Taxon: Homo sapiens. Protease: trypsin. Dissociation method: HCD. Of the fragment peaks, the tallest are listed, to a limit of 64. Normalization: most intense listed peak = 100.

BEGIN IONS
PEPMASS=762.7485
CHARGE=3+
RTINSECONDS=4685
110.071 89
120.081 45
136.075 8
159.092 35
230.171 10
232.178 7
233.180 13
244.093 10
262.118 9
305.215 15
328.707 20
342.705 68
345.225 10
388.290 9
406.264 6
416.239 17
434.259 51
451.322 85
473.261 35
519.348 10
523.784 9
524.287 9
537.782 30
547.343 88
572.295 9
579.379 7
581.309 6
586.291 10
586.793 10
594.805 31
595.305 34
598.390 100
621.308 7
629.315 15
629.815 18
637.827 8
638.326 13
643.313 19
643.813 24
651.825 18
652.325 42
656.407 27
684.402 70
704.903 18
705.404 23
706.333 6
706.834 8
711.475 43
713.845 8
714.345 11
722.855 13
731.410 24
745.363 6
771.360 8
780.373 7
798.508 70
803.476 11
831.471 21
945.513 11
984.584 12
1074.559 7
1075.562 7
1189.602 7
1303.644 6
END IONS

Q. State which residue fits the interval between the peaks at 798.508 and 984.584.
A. Peak-to-peak difference 186.076; matches tryptophan (W), residue mass 186.079.

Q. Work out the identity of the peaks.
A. 451.322 (y1 +K(tmtpro)); 598.390 (y2 +F); 711.475 (y3 +L); 798.508 (y4 +S); 984.584 (y5 +W); 434.259 (b1 +(tmtpro)-E); 547.343 (b2 +L); 684.402 (b3 +H); 342.705 (b3^2); 831.471 (b4 +F); 416.239 (b4^2); 945.513 (b5 +N); 473.261 (b5^2); 1074.559 (b6 +E); 537.782 (b6^2); 594.805 (b7^2 +N); 651.825 (b8^2 +N); 586.291 (b7-NH3^2); 643.313 (b8-NH3^2); 406.264 (a1); 519.348 (a2); 656.407 (a3); 803.476 (a4); 244.093 (int. NE); 262.118 (int. FN); 110.071 (H immonium); 120.081 (F immonium); 159.092 (W immonium); 305.215 (whole tag); 586.793 (b7-NH3^2+i); 595.305 (b7^2+i); 643.813 (b8-NH3^2+i); 1075.562 (b6+i)

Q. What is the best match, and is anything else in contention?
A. (tmtpro)-ELHFNENNWSLFK(tmtpro)
Confidence in the match: near certain
Close rivals: none in contention

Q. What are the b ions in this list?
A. b1, b2, b3, b4, b5, b6, b7 and b8.

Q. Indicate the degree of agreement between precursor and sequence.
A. A theoretical m/z of 762.7436 puts the error at +6.4 ppm.